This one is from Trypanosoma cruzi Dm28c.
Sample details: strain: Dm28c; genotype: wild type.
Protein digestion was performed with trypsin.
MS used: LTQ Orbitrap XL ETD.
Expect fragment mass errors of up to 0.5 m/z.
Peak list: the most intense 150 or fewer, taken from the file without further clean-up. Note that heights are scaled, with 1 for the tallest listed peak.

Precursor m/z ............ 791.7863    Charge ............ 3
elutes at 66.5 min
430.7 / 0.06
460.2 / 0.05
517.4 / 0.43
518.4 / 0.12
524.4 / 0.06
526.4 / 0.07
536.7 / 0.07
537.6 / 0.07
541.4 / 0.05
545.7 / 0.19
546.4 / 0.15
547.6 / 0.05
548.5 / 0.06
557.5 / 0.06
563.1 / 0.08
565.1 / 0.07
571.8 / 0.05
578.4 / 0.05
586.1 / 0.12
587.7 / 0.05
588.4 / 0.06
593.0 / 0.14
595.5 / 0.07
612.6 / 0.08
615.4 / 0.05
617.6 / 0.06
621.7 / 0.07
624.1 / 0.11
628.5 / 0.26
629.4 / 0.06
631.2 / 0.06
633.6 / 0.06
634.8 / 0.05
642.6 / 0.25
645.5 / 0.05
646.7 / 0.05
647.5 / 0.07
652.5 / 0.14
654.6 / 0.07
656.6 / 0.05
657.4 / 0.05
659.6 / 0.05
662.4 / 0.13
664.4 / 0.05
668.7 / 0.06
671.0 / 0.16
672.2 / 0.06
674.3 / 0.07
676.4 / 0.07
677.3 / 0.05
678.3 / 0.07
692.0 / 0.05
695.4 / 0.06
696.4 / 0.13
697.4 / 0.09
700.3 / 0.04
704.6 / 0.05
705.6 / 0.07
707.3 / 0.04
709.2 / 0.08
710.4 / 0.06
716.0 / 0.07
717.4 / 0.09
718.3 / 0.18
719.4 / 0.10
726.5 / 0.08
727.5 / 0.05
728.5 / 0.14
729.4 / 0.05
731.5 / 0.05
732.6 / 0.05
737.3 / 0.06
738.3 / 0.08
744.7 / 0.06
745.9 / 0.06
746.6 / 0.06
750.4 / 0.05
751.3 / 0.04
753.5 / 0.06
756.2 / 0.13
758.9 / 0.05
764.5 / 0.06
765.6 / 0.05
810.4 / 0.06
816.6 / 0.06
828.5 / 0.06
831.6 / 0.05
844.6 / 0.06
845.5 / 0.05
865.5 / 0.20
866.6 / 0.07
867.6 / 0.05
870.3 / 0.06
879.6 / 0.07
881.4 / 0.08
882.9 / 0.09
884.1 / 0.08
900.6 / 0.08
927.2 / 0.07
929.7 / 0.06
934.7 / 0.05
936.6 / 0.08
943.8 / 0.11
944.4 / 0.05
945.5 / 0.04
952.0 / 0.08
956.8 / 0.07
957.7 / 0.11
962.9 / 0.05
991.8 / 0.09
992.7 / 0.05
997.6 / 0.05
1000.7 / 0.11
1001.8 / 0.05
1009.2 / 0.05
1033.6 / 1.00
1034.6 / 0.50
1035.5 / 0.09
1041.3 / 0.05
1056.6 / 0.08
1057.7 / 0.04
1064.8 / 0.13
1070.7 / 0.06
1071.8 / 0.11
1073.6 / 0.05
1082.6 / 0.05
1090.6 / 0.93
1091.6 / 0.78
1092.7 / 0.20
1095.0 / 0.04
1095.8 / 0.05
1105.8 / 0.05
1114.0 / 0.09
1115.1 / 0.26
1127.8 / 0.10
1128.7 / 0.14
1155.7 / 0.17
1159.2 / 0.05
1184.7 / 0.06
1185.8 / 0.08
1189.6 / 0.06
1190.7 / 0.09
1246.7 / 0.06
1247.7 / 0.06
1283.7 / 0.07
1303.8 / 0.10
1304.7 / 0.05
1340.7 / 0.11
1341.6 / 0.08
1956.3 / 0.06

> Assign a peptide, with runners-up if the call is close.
{"FVKPTTLLGLGGVGPAFTEEIVK": 0.99}

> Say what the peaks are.
y9^2 = 517.4, b12^2 = 593.0, y11^2 = 595.5, y12^2 = 624.1, b13^2 = 642.6, y13^2 = 652.5, b14^2 = 671.0, b6 = 674.3, y14^2 = 709.2, y6 = 718.3, y15-H2O^2 = 728.5, b17^2 = 828.5, y7 = 865.5, y7+i = 866.6, b8 = 900.6, y8 = 936.6, b19^2 = 943.8, b9 = 957.7, y9 = 1033.6, y9+i = 1034.6, b21^2 = 1064.8, b10 = 1070.7, y10 = 1090.6, y10+i = 1091.6, y22^2 or b22^2 = 1114.0, b11 = 1127.8, b12 = 1184.7, y11 = 1189.6, y12 = 1246.7, b13 = 1283.7, y13 = 1303.8, y13+i = 1304.7, b14 = 1340.7, b14+i = 1341.6